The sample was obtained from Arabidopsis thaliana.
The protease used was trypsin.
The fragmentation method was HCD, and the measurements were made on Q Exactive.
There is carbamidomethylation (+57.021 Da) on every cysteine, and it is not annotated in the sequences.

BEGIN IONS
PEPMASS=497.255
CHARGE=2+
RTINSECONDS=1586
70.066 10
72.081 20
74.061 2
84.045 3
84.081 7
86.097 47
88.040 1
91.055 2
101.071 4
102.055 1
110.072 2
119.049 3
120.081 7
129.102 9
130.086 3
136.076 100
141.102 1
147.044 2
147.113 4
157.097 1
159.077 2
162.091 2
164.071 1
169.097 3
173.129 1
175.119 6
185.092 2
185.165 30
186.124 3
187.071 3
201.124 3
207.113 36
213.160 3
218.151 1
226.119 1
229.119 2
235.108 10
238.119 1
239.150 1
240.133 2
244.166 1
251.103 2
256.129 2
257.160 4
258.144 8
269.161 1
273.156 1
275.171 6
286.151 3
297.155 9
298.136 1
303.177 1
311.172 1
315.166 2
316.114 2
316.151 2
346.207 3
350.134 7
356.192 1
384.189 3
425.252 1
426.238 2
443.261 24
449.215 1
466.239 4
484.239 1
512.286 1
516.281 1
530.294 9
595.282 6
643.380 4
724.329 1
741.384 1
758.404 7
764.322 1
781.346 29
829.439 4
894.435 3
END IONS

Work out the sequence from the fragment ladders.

In neutral form, the 2+ precursor at m/z 497.255 has a mass of 992.495 Da.

y series, C-terminal residue first, counted from water plus a proton (19.018):
y1 175.119: +156.101 = R
y2 303.177: +128.058 = Q
y3 466.239: +163.062 = Y
y4 595.282: +129.043 = E
y5 724.329: +129.047 = E
y6 781.346: +57.017 = G
y7 894.435: +113.089 = L/I
Remaining mass between the last y ion and MH+: 99.07 = V

Record: peptide VIGEEYQR, matched; mass 992.493 Da, calculated. The steps do not tell L from I, so the letters chosen there are not shown by the ladders.

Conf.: 0.98
Peak assignments: y1 175.119, y2 303.177, y3 466.239, y4 595.282, y5 724.329, y6 781.346, y7 894.435, b2 213.160, y2-NH3 286.151, y3-NH3 449.215, y6-NH3 764.322, a2 185.165, internal-GE-CO 159.077, internal-GE 187.071, internal-GEE 316.114, V immonium 72.081, E-H2O immonium 84.045, L/I immonium 86.097, Q immonium 101.071, E immonium 102.055, Y immonium 136.076
Probably mixed in: YADLSPAQK, 2+, precursor 496.76. Ions: y1 147.113, b2 235.108, y2 275.171, y3 346.207, b3 350.134, y4 443.261, y5 530.294, y6 643.380, y7 758.404, y8 829.439